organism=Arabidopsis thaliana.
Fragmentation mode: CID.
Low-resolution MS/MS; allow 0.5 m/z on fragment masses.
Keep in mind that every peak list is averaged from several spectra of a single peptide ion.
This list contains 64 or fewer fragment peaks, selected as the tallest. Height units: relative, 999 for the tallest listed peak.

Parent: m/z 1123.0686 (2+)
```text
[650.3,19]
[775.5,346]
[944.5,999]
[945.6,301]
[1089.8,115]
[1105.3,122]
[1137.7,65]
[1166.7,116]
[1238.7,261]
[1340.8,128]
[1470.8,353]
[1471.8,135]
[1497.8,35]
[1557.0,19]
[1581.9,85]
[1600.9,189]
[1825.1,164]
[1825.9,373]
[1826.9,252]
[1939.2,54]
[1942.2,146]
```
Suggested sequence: (itraq8)-DIIEMTFFPVVNEAC(cam)R (0.90)
Modified residues: an iTRAQ 8-plex tag on the N-terminus and carbamidomethylation on C15
Calculated mass: 2244.1226 Da
Share of listed intensity explained: 75%
Source protein: Peroxisomal fatty acid beta-oxidation multifunctional protein MFP2 (MFP2, Q9ZPI5)
Protein's organism: Arabidopsis thaliana
Identified fragments:
775.5  b4
944.5  y8
945.6  y8 isotope
1137.7  b7-NH3
1238.7  y10
1470.8  y12
1471.8  y12 isotope
1497.8  b10
1581.9  y13-H2O
1825.9  y15
1826.9  y15 isotope